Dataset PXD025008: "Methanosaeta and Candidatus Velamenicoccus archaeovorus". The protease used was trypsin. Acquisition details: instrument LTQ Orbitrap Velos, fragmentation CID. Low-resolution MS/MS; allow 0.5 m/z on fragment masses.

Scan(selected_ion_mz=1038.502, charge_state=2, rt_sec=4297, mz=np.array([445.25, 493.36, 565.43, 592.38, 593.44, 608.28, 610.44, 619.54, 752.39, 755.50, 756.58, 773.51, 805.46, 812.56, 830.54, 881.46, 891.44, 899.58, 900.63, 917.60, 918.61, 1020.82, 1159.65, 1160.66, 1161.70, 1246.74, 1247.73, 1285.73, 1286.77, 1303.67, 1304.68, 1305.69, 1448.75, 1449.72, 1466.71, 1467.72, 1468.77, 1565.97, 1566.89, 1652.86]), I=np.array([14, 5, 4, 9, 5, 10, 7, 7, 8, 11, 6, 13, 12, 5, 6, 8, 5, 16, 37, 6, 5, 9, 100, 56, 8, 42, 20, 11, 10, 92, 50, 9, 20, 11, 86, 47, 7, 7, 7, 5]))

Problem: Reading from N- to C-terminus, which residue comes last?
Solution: It is lysine (K).

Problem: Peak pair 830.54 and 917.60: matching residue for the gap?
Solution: A difference of 87.06 is observed; it matches serine (S), residue mass 87.03.

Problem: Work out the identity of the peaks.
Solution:
493.36: b4-H2O
592.38: b5-H2O
610.44: b5
619.54: y5
755.50: b6-H2O
756.58: b6-H2O 13C
773.51: b6
805.46: y6
812.56: b7-H2O
830.54: b7
891.44: y15-H2O(2+)
899.58: b8-H2O
900.63: y15(2+)
917.60: b8
1159.65: y9
1160.66: y9 13C
1246.74: y10
1247.73: y10 13C
1285.73: y11-H2O
1286.77: y11-H2O 13C
1303.67: y11
1304.68: y11 13C
1448.75: y12-H2O
1466.71: y12
1467.72: y12 13C
1565.97: y13
1566.89: y13 13C
1652.86: y14

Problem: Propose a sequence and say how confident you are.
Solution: IYFSVYGSPEQWEETLK
Est. probability: 99%
Alternative assignments: none

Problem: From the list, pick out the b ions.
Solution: b5, b6, b7 and b8.

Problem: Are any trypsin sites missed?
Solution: Zero missed sites.

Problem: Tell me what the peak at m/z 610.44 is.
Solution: m/z 610.44 = b5; the first 5 residues (IYFSV), charge 1+.